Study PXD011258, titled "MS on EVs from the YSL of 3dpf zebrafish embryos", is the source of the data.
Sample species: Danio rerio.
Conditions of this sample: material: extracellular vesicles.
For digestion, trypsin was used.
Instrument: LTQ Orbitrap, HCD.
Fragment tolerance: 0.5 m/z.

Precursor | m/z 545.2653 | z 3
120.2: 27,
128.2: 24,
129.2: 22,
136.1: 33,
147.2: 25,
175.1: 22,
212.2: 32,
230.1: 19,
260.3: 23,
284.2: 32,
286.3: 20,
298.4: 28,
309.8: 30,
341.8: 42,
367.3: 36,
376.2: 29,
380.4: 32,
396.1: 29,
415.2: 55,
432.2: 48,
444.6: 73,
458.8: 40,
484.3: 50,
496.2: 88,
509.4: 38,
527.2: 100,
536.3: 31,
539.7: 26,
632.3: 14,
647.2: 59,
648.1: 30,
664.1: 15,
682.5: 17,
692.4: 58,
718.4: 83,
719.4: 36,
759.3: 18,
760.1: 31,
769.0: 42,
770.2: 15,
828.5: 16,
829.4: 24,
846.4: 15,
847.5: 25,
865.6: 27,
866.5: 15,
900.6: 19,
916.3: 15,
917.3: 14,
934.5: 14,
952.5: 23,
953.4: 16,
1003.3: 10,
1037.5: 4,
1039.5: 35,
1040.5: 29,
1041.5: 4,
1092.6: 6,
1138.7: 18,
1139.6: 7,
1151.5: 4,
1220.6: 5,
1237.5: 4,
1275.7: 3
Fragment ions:
147.2  y1 +K
484.3  y4 +SHI
647.2  y5 +Y
718.4  y6 +A
865.6  y7 +F
952.5  y8 +S
1039.5  y9 +S
1138.7  y10 +V
380.4  y10^3
1275.7  y11 +H
769.0  y13^2 +NM[Oxidation]
212.2  b2 +PN
496.2  b4 +M[Oxidation]H
298.4  b5^2 +V
341.8  b6^2 +S
916.3  b8 +SF
458.8  b8^2
1237.5  b11 +AYS
376.2  b7-18^2
1220.6  b11-17
120.2  F immonium
136.1  Y immonium
648.1  y5 M+1
719.4  y6 M+1
866.5  y7 M+1
953.4  y8 M+1
1040.5  y9 M+1
1139.6  y10 M+1
Hits: {"PNM[Oxidation]HVSSFAYSHIK": "98%"}
Mods: oxidation on M3; Calculated monoisotopic mass: 1632.7719 Da; Share of listed intensity explained: 48%; Backbone bonds with an ion: 12 of 13; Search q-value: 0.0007; Source protein: Vitellogenin 5 precursor (vtg5, A0A8M1N6R0); Position in protein: 579-592; Species: Danio rerio; Neutral mass: 1632.774 Da; Peptide ends: one end was not made by the enzyme